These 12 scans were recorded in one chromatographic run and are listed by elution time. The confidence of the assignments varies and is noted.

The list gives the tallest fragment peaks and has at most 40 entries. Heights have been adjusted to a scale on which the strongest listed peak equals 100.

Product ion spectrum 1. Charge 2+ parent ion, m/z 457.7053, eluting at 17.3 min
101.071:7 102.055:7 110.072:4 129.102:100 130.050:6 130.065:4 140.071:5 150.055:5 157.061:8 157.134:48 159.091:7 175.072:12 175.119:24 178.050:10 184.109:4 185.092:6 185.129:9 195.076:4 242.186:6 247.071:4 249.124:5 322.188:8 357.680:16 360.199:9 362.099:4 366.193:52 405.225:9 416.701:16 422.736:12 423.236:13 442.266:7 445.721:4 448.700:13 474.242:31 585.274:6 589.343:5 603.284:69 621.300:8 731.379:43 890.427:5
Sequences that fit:
1. QTDM[Oxidation]TFR - 0.45
Identified fragments: 175.119 is y1 | 423.236 is y3 | 448.700 is precursor-H2O^2 | 405.225 is y3-H2O | 322.188 is y2 | 621.300 is y5-CH4SO | 101.071 is a1

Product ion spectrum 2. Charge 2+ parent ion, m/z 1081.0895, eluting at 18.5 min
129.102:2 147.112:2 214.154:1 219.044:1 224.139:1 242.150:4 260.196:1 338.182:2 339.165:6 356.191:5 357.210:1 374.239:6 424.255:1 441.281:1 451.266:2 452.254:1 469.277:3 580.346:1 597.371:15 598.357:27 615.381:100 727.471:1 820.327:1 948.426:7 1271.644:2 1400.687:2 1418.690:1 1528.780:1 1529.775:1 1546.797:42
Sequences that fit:
1. ALGNLGDIFIC[Carbamidomethyl]KKDINGAIK isolated at M+1 - 0.85
Stretches of unproven order: A1-G3, G6-D14, I15-A18
Identified fragments: 615.381 is y6 | 598.357 is y6-NH3 | 339.165 is b4-NH3 | 356.191 is b4 | 242.150 is b3 | 469.277 is b5 | 147.112 is y1 | 129.102 is y1-H2O | 338.182 is b4-H2O | 451.266 is b5-H2O | 357.210 is internal KDI | 260.196 is y2 | 1529.775 is b14-NH3 iso1 | 214.154 is a3 | 1528.780 is b14-NH3 | 441.281 is a5 | 452.254 is b5-NH3 | 224.139 is b3-H2O

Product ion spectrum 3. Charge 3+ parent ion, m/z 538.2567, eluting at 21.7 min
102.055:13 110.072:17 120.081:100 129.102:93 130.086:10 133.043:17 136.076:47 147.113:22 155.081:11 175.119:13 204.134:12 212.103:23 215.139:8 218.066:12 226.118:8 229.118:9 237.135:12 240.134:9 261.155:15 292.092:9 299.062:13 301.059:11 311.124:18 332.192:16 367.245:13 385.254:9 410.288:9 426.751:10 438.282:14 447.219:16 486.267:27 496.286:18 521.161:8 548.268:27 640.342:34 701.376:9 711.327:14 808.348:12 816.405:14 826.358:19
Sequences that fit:
1. KTGQAPGFS[Formyl]YTDANK - 0.90
Stretches of unproven order: K1-A5, P6-G7
Identified fragments: 120.081 is imm F | 129.102 is y1-H2O | 136.076 is imm Y | 640.342 is b7 | 548.268 is y5 | 486.267 is b5 | 147.113 is y1 | 826.358 is y7 | 447.219 is y4 | 332.192 is y3 | 261.155 is y2 | 711.327 is y6 | 808.348 is y7-H2O | 155.081 is internal PG | 130.086 is y1-NH3 | 226.118 is internal APG

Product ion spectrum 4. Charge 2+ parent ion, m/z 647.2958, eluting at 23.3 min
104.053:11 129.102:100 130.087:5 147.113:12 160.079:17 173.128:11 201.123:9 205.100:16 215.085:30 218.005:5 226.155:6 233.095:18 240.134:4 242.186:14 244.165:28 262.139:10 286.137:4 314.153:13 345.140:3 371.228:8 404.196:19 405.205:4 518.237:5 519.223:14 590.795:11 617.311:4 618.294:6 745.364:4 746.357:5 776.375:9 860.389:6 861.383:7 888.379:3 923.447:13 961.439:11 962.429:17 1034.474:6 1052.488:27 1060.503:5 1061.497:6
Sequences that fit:
1. MTVTDQVN[Deamidated]C[Carbamidomethyl]PK - 0.90
2. MTVTDQ[Deamidated]VNC[Carbamidomethyl]PK - 0.05
Stretches of unproven order: M1-T2
Identified fragments, assuming the first: 129.102 is y1-H2O | 215.085 is b2-H2O | 244.165 is y2 | 404.196 is y3 | 233.095 is b2 | 962.429 is y8 | 205.100 is a2 | 519.223 is y4 | 314.153 is b3-H2O | 147.113 is y1 | 173.128 is internal TV-CO | 104.053 is imm M | 201.123 is internal TV | 861.383 is y7 | 1061.497 is y9 | 226.155 is y2-H2O | 618.294 is y5 | 746.357 is y6 | 130.087 is y1-NH3 | 345.140 is internal TDQ

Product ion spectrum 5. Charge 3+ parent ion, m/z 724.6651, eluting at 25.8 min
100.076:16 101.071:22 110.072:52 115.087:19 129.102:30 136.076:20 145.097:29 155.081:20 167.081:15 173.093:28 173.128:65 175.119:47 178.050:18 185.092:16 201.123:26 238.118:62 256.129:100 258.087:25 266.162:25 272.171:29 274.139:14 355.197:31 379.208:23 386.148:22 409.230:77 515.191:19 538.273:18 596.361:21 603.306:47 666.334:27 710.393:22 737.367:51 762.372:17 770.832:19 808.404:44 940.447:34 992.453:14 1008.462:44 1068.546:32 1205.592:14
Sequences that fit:
1. ATTVTGTPC[Carbamidomethyl]QEW[Dioxidation]AAQEPHR - 0.85
Stretches of unproven order: A1-T2, V4-T7, P8-W12, P17-H18
Identified fragments: 256.129 is b3-H2O | 409.230 is y3 | 173.128 is internal TV-CO | 110.072 is imm H | 737.367 is y6 | 175.119 is y1 | 1008.462 is y8-H2O | 808.404 is y7 | 355.197 is b4-H2O | 145.097 is a2 | 173.093 is b2 | 666.334 is y5 | 201.123 is internal TV | 386.148 is internal PC[Carbamidomethyl]Q | 101.071 is imm Q | 155.081 is b2-H2O | 515.191 is internal PC[Carbamidomethyl]QE | 770.832 is y12^2 | 538.273 is y4 | 274.139 is b3

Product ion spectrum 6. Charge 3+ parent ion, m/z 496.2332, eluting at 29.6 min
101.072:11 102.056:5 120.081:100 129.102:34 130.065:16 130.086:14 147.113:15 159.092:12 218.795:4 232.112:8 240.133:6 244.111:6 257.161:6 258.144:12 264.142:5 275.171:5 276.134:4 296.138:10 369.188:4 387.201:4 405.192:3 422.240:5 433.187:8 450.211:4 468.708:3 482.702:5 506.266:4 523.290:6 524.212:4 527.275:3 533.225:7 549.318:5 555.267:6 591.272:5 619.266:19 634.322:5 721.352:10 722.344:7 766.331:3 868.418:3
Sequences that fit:
1. M[Oxidation]REWFSE[Dehydrated]TFQK - 0.65
2. M[Oxidation]REWFS[Dehydrated]ETFQK - 0.25
Identified fragments, assuming the first: 120.081 is imm F | 129.102 is y1-H2O | 619.266 is b4 | 147.113 is y1 | 130.086 is y1-NH3 | 258.144 is y2-NH3 | 159.092 is imm W | 101.072 is imm Q | 721.352 is y6 | 433.187 is b3 | 533.225 is b8^2 | 523.290 is y4 | 555.267 is b4-CH4SO | 257.161 is y2-H2O | 275.171 is y2 | 482.702 is b7^2 | 591.272 is a4 | 422.240 is y3 | 634.322 is y5 | 102.056 is imm E | 369.188 is b3-CH4SO | 506.266 is y4-NH3 | 276.134 is internal FQ | 766.331 is b5 | 868.418 is y7 | 405.192 is a3

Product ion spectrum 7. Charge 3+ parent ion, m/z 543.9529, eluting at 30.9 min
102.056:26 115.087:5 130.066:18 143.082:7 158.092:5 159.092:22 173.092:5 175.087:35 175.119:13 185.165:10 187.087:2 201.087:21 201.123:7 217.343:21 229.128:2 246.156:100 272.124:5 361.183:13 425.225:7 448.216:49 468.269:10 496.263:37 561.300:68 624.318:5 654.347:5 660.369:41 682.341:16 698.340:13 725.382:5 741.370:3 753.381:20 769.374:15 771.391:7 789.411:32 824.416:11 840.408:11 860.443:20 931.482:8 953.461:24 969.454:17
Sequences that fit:
1. RGPGGAWAAEVITDAR isolated at M+3 - 0.98
Stretches of unproven order: R1-G5, V11-T13
Identified fragments: 246.156 is y2 | 496.263 is b6 | 102.056 is imm E | 953.461 is b10 | 159.092 is imm W | 753.381 is b8 | 682.341 is b7 | 175.119 is y1 | 361.183 is y3 | 824.416 is b9 | 468.269 is a6 | 425.225 is b5 | 158.092 is y1-NH3 | 654.347 is a7 | 272.124 is internal AAE | 725.382 is a8 | 229.128 is y2-NH3

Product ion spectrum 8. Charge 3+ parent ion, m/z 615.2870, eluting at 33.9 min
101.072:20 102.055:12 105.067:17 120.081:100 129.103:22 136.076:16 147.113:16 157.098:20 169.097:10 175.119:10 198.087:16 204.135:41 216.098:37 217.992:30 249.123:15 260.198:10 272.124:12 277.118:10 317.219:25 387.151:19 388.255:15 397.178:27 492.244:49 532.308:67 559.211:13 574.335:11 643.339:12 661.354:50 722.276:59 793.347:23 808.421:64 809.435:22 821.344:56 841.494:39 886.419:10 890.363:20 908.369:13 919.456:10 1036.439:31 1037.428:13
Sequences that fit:
1. DS[Formyl]GRDYVSQFEGSALGK - 0.65
2. [Formyl]-DSGRDYVSQFEGSALGK - 0.20
Identified fragments, assuming the first: 120.081 is imm F | 532.308 is y6 | 808.421 is y8 | 722.276 is b6 | 821.344 is b7 | 661.354 is y7 | 204.135 is y2 | 216.098 is internal SQ | 1036.439 is b9 | 317.219 is y3 | 793.347 is a7 | 129.103 is y1-H2O | 890.363 is b8-H2O | 101.072 is imm Q | 147.113 is y1 | 198.087 is internal SQ-H2O | 136.076 is imm Y | 249.123 is internal FE-CO | 388.255 is y4 | 559.211 is b5 | 908.369 is b8 | 643.339 is y7-H2O | 102.055 is imm E | 277.118 is internal FE | 919.456 is y9-NH3

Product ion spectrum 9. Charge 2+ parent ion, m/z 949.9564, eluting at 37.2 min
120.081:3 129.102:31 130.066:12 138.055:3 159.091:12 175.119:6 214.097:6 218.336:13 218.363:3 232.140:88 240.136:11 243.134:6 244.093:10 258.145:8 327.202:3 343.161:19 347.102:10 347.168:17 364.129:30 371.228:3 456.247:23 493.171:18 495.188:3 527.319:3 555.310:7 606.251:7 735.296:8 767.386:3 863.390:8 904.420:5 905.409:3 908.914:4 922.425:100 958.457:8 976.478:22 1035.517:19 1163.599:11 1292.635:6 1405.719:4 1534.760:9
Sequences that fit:
1. KEDFNQTLTSNEQTSR isolated at M+1 - 0.75
Identified fragments: 922.425 is y8 | 976.478 is b8 | 1035.517 is y9 | 240.136 is b2-H2O | 258.145 is b2 | 863.390 is b7 | 958.457 is b8-H2O | 175.119 is y1 | 904.420 is y8-H2O | 120.081 is imm F

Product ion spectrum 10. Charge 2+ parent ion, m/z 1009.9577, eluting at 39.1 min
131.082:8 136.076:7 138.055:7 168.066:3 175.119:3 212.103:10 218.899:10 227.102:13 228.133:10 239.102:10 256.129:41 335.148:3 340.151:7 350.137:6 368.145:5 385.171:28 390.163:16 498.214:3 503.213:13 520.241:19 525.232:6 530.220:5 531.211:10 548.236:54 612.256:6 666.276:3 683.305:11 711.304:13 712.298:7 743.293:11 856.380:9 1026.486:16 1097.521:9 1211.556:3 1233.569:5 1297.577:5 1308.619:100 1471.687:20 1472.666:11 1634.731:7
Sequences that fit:
1. [Carbamidomethyl]-TPEYYPNAGLIMNYC[Carbamidomethyl]R - 0.75
Identified fragments: 1308.619 is y11 | 548.236 is b4 | 256.129 is b2 | 385.171 is b3 | 1471.687 is y12 | 520.241 is a4 | 1026.486 is y8 | 390.163 is internal PEY | 227.102 is internal PE | 711.304 is b5 | 743.293 is y5 | 683.305 is a5 | 228.133 is a2 | 212.103 is internal PN | 856.380 is y6 | 1097.521 is y9 | 131.082 is a1 | 136.076 is imm Y | 1634.731 is y13 | 612.256 is y4 | 530.220 is b4-H2O | 498.214 is y3 | 1211.556 is y10 | 335.148 is y2 | 175.119 is y1

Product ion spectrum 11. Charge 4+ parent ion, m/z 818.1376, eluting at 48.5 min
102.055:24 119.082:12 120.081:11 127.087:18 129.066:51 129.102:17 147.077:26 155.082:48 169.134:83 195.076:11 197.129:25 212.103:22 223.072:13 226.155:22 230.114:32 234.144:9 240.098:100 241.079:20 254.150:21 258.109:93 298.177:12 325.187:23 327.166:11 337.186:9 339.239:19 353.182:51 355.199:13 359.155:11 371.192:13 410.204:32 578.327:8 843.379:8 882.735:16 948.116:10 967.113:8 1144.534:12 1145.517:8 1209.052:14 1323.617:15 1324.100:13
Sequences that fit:
1. EQLGPVTQEFW[Dioxidation]DNLEKETEGLRQEM[Oxidation]SK - 0.35
Identified fragments: 240.098 is b2-H2O | 258.109 is b2 | 169.134 is internal PV-CO | 353.182 is b3-H2O | 155.082 is internal GP | 230.114 is a2 | 410.204 is b4-H2O | 197.129 is internal PV | 102.055 is a1 | 254.150 is internal GPV | 241.079 is b2-NH3 | 127.087 is internal GP-CO | 129.102 is y1-H2O | 882.735 is y21^3 | 1323.617 is y11 | 1209.052 is y19^2 | 355.199 is internal GPVT | 371.192 is b3 | 1144.534 is y18^2 | 298.177 is internal PVT | 120.081 is imm F | 359.155 is internal TQE | 948.116 is y23^3 | 234.144 is y2 | 967.113 is y24^3

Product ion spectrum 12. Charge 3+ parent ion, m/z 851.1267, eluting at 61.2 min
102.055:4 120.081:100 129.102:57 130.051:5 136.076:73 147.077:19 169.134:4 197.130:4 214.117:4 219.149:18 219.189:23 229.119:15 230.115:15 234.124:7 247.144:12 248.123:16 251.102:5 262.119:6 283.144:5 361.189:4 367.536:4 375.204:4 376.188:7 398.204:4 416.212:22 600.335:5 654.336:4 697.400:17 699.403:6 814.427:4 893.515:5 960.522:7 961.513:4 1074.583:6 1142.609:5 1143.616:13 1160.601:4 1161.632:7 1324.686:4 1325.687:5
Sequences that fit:
1. KQFTAGSYDILTIKAVDNGRPQK isolated at M+1 - 0.55
Identified fragments: 120.081 is b2-H2O^2 | 136.076 is imm Y | 129.102 is y1-H2O | 230.115 is internal TAG | 699.403 is y6 | 1325.687 is b12 | 814.427 is y7 | 654.336 is b12-H2O^2

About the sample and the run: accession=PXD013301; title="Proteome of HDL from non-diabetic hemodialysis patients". Species sampled: Homo sapiens. The study characterises the protein composition of HDL particles isolated from plasma of non-diabetic hemodialysis patients and compares it with HDL from healthy potential kidney donors. Label-free quantification identifies HDL proteins that are more or less abundant in hemodialysis patients. Proteolysis: trypsin. Recorded on Q Exactive.